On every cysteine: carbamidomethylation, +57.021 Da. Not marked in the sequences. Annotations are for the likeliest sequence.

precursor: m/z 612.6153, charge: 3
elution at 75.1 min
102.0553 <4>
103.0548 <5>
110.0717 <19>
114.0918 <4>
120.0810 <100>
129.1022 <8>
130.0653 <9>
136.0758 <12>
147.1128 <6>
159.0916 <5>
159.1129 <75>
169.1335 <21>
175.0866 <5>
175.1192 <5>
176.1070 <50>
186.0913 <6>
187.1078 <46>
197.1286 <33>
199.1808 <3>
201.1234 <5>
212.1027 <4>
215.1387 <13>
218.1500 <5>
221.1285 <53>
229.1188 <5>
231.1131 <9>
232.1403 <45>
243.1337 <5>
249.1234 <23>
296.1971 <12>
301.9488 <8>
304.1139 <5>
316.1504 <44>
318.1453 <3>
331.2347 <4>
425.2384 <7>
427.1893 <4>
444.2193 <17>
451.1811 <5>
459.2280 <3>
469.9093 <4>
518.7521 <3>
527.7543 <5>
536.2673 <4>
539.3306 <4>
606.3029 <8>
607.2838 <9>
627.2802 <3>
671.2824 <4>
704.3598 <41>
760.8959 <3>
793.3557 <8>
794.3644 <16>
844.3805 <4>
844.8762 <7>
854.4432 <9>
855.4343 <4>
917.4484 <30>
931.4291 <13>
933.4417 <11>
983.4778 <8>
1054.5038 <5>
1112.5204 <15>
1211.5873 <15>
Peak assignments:
175.1192  y1 +R
232.1403  y2 +G
444.2193  y4 +PD
607.2838  y5 +Y
917.4484  y8 +PNV
459.2280  y8^2
1054.5038  y9 +H
527.7543  y9^2
794.3644  y13^2
249.1234  b2 +FT
451.1811  b4 +SD
427.1893  y4-17
518.7521  y9-18^2
231.1131  b2-18
318.1453  b3-18
221.1285  a2
201.1234  internal DI-28
212.1027  internal PN
229.1188  internal DI
304.1139  internal TSD
316.1504  internal SDI
110.0717  Imm-H
120.0810  Imm-F
136.0758  Imm-Y
159.0916  Imm-W
Candidate peptides:
1. FTSDIW[Dioxidation]HPNVYPDGR (0.85)
Elemental formula: C83H114N22O26 | Calculated monoisotopic mass: 1834.8275 Da | Precursor mass error: -1.8 ppm | Share of listed intensity explained: 47% | Bond coverage: 8 of 14 | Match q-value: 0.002 | Order taken from the database: F1-T2, S3-D4, I5-W6, P8-V10, P12-D13

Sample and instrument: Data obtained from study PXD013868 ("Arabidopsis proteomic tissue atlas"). Organism(s): Arabidopsis thaliana. Recorded for this sample: strain: Columbia-0; genotype: wild type. Protein cleavage by trypsin. The measurements used Q Exactive HF as the mass spectrometer and HCD for fragmentation.